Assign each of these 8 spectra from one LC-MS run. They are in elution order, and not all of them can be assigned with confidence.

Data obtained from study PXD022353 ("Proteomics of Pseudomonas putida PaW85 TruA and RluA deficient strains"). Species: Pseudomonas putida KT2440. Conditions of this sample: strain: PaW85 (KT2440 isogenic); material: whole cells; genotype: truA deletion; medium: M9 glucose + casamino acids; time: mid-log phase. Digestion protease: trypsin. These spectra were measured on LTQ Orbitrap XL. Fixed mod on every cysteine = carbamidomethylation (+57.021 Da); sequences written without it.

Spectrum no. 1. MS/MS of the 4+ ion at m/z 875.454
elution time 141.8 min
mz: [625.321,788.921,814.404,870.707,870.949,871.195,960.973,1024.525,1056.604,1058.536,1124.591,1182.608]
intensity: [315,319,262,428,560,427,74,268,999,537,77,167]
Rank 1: QRVIHVYTHDSIGLGEDGPTHQPIEQLTSLR at M+2
Reliability: 60%
Assignments:
| m/z | ion |
|---|---|
| 625.321 | b10(2+) |
| 788.921 | y14(2+) |
| 814.404 | b22(3+) |
| 870.707 | precursor-NH3(4+) |
| 960.973 | b17(2+) |
| 1024.525 | y19(2+) |
| 1056.604 | y9 |
| 1124.591 | y21(2+) |

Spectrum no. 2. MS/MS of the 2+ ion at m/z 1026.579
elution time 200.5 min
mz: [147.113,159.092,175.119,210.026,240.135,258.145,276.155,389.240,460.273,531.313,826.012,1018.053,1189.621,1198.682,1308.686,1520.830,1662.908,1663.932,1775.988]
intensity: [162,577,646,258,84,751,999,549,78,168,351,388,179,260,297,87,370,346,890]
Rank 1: GNNDLLLLSRPDVIAAIEK at M+1
Reliability: 90%
Assignments:
| m/z | ion |
|---|---|
| 147.113 | y1 |
| 258.145 | y2-H2O |
| 276.155 | y2 |
| 389.240 | y3 |
| 460.273 | y4 |
| 531.313 | y5 |
| 826.012 | y15(2+) |
| 1198.682 | y11 |
| 1308.686 | b12 |
| 1520.830 | b14 |
| 1662.908 | b16 |
| 1775.988 | b17 |

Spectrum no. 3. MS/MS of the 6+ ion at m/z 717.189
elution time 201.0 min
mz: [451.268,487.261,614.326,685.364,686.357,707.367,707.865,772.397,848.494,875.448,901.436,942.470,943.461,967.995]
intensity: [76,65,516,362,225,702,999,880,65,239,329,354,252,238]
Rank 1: AMTSDPENRVPHLAFQPDSLSAHPILPIEACESAYYLR at M+2
Reliability: 45%
Next best: AM[Oxidation]TSDPENRVPHLAFQPDALSAHPILPIEACESAYYLR at M+2 (prob. 10%)
Assignments (first sequence):
| m/z | ion |
|---|---|
| 451.268 | y3 |
| 614.326 | y4 |
| 685.364 | y5 |
| 772.397 | y6 |
| 901.436 | y7 |
| 942.470 | b26(3+) |

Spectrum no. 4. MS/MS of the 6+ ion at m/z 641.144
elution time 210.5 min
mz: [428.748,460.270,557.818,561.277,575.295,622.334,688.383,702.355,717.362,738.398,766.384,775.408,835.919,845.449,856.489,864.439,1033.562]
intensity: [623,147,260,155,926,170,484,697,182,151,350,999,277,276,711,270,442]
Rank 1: IDEKNMEGGNSLLLHLDDWEQCEAFFRHPLAR at M+1
Reliability: 55%
Assignments:
| m/z | ion |
|---|---|
| 557.818 | y9(2+) |
| 622.334 | y10(2+) |
| 702.355 | y11(2+) |
| 766.384 | y12(2+) |

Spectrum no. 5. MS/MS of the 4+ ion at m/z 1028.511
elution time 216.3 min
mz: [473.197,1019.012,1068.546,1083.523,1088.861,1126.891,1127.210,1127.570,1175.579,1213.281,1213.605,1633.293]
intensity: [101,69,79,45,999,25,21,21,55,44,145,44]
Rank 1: TADNAIFIPPYKADDQDVVVELNNRFGADAFVAQETR at M+1
Reliability: 55%
Assignments:
| m/z | ion |
|---|---|
| 473.197 | b5 |
| 1019.012 | y18(2+) |
| 1068.546 | y19(2+) |
| 1088.861 | y29(3+) |
| 1175.579 | y21(2+) |
| 1213.281 | y32(3+) |
| 1213.605 | y32(3+)+i |

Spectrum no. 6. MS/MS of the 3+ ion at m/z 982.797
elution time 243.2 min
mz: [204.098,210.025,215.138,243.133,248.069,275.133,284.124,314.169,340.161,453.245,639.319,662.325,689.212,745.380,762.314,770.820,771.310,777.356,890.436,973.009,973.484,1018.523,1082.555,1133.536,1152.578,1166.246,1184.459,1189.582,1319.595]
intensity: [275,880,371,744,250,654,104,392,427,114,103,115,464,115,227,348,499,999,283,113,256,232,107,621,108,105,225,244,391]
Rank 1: LEAMTEALMKYETIDADQIDDIMAGR at M+3
Reliability: 90%
Assignments:
| m/z | ion |
|---|---|
| 215.138 | a2 |
| 243.133 | b2 |
| 314.169 | b3 |
| 662.325 | y6 |
| 777.356 | y7 |
| 890.436 | y8 |
| 1133.536 | y10 |
| 1319.595 | y12 |

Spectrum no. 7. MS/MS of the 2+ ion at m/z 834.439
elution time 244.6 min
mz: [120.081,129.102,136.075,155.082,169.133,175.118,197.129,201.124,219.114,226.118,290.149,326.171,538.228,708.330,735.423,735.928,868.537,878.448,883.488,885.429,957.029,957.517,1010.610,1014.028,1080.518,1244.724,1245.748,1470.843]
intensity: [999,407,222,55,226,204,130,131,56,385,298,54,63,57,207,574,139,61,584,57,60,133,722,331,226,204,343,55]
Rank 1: FAALALAMAVAVGCSSK at M+1
Reliability: 90%
Assignments:
| m/z | ion |
|---|---|
| 120.081 | Imm-F |
| 129.102 | y1-H2O |
| 219.114 | b2 |
| 290.149 | b3 |
| 538.228 | y5 |
| 708.330 | y7 |
| 878.448 | y9 |
| 1080.518 | y11 |

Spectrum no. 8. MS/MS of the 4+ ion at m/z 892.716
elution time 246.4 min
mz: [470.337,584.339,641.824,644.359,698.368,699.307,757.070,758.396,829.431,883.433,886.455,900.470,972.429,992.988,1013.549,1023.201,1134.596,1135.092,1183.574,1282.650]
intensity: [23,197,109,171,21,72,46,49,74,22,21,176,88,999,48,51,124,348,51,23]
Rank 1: IQTLQPQDCVVLAVPPQQFENM[Oxidation]LAANPVLCR at M+2
Reliability: 80%
Next best: IQTLQPQDCVVLAVPPQQFEN[Deamidated]M[Oxidation]LAANPVLCR at M+1 (prob. 5%)
Assignments (first sequence):
| m/z | ion |
|---|---|
| 584.339 | b5 |
| 644.359 | y5 |
| 699.307 | internal PQDCVV |
| 758.396 | y6 |
| 829.431 | y7 |
| 883.433 | y8-NH3 |
| 900.470 | y8 |
| 1013.549 | y9 |
| 1183.574 | b10 |
| 1282.650 | b11 |